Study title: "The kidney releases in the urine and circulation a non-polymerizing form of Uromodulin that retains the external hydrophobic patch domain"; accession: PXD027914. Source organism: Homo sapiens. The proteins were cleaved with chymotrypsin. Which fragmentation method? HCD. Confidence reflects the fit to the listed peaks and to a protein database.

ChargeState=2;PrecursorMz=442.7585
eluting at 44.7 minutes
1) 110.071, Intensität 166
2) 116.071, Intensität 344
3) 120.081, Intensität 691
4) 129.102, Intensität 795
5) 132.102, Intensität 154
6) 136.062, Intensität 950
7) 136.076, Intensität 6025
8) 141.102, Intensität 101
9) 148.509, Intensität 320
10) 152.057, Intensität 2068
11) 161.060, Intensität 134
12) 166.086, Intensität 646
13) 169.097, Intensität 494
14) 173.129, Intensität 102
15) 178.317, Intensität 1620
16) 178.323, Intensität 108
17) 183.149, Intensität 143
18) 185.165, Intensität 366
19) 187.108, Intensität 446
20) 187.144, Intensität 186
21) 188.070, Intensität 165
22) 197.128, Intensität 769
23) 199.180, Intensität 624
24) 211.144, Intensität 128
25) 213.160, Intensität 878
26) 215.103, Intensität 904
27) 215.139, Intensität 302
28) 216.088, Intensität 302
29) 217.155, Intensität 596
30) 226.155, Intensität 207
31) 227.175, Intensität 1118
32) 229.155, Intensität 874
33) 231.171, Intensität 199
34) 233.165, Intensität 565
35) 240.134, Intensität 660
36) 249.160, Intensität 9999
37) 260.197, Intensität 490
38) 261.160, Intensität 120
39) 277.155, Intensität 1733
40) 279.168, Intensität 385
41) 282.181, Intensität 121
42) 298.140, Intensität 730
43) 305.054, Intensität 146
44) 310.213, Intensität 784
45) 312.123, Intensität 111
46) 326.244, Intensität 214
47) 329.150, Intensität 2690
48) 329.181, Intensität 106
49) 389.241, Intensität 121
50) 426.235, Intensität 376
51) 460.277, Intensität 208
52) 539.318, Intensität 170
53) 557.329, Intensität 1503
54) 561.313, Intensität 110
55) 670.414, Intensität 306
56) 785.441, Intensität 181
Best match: VDLPAEKL (90%)
Formula: C40H69N9O13
Calculated mass: 883.5015 Da
Error: +1.1 ppm
Bond coverage: 7 of 7
Protein: IgGFc-binding protein (FCGBP, Q9Y6R7)
Residues: 5318-5325
Protein's organism: Homo sapiens
Precursor neutral mass: 883.502 Da
Fragment matches:
1) 110.071, Intensität 166 (n/a)
2) 116.071, Intensität 344 (n/a)
3) 120.081, Intensität 691 (n/a)
4) 129.102, Intensität 795 (n/a)
5) 132.102, Intensität 154 (y1)
6) 136.062, Intensität 950 (n/a)
7) 136.076, Intensität 6025 (n/a)
8) 141.102, Intensität 101 (n/a)
9) 148.509, Intensität 320 (n/a)
10) 152.057, Intensität 2068 (n/a)
11) 161.060, Intensität 134 (n/a)
12) 166.086, Intensität 646 (n/a)
13) 169.097, Intensität 494 (n/a)
14) 173.129, Intensität 102 (n/a)
15) 178.317, Intensität 1620 (n/a)
16) 178.323, Intensität 108 (n/a)
17) 183.149, Intensität 143 (n/a)
18) 185.165, Intensität 366 (n/a)
19) 187.108, Intensität 446 (a2)
20) 187.144, Intensität 186 (n/a)
21) 188.070, Intensität 165 (n/a)
22) 197.128, Intensität 769 (n/a)
23) 199.180, Intensität 624 (n/a)
24) 211.144, Intensität 128 (n/a)
25) 213.160, Intensität 878 (n/a)
26) 215.103, Intensität 904 (b2)
27) 215.139, Intensität 302 (n/a)
28) 216.088, Intensität 302 (n/a)
29) 217.155, Intensität 596 (n/a)
30) 226.155, Intensität 207 (n/a)
31) 227.175, Intensität 1118 (n/a)
32) 229.155, Intensität 874 (n/a)
33) 231.171, Intensität 199 (n/a)
34) 233.165, Intensität 565 (n/a)
35) 240.134, Intensität 660 (n/a)
36) 249.160, Intensität 9999 (n/a)
37) 260.197, Intensität 490 (y2)
38) 261.160, Intensität 120 (n/a)
39) 277.155, Intensität 1733 (n/a)
40) 279.168, Intensität 385 (y5²⁺)
41) 282.181, Intensität 121 (n/a)
42) 298.140, Intensität 730 (n/a)
43) 305.054, Intensität 146 (n/a)
44) 310.213, Intensität 784 (n/a)
45) 312.123, Intensität 111 (n/a)
46) 326.244, Intensität 214 (n/a)
47) 329.150, Intensität 2690 (n/a)
48) 329.181, Intensität 106 (n/a)
49) 389.241, Intensität 121 (y3)
50) 426.235, Intensität 376 (n/a)
51) 460.277, Intensität 208 (y4)
52) 539.318, Intensität 170 (y5-H2O)
53) 557.329, Intensität 1503 (y5)
54) 561.313, Intensität 110 (n/a)
55) 670.414, Intensität 306 (y6)
56) 785.441, Intensität 181 (y7)